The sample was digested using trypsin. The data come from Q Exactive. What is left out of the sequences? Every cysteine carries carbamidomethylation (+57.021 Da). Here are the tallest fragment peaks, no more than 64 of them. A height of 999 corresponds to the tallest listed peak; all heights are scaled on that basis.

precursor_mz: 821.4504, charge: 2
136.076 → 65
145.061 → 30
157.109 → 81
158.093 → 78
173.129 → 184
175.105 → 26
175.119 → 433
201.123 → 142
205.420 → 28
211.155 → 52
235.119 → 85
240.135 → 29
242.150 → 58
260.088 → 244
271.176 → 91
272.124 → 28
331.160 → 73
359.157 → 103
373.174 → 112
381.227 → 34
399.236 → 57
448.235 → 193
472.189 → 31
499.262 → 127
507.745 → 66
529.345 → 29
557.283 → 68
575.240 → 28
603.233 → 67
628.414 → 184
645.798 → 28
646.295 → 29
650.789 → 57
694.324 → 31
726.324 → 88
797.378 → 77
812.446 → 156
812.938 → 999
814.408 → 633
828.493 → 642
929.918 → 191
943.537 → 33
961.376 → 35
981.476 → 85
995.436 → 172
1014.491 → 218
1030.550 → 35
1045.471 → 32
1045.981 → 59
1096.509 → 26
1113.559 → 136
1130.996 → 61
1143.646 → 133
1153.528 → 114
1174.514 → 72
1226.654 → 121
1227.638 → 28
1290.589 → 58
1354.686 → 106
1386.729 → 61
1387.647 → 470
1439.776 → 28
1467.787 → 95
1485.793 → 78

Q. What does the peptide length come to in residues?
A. The peptide has 14 residues.

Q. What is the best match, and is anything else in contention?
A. RVNELSDAEVLQIR
Certainty: very high, 99%

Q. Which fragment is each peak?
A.
y1 +R: 175.119
y4 +LQI: 529.345
y5 +V: 628.414
y7 +AE: 828.493
y8 +D: 943.537
y9 +S: 1030.550
y10 +L: 1143.646
y12 +NE: 1386.729
y13 +V: 1485.793
b4: 499.262
b7 +LSD: 814.408
b9 +AE: 1014.491
b9++: 507.745
b10 +V: 1113.559
b10++: 557.283
b11 +L: 1226.654
b12 +Q: 1354.686
b13 +I: 1467.787
y1-H2O: 157.109
y1-NH3: 158.093
y2-NH3: 271.176
y3-NH3: 399.236
b7-NH3: 797.378
p-H2O++: 812.446
p-NH3++: 812.938
internal LQ: 242.150
Likely also present: ISGDVMGNYHPHGDAAIYDAMAR, 3+, precursor 821.04. Ions: b2 201.123, b4 373.174, y4 448.235, y6 726.324, y10 1096.509, y11 1153.528, y12 1290.589, y13 1387.647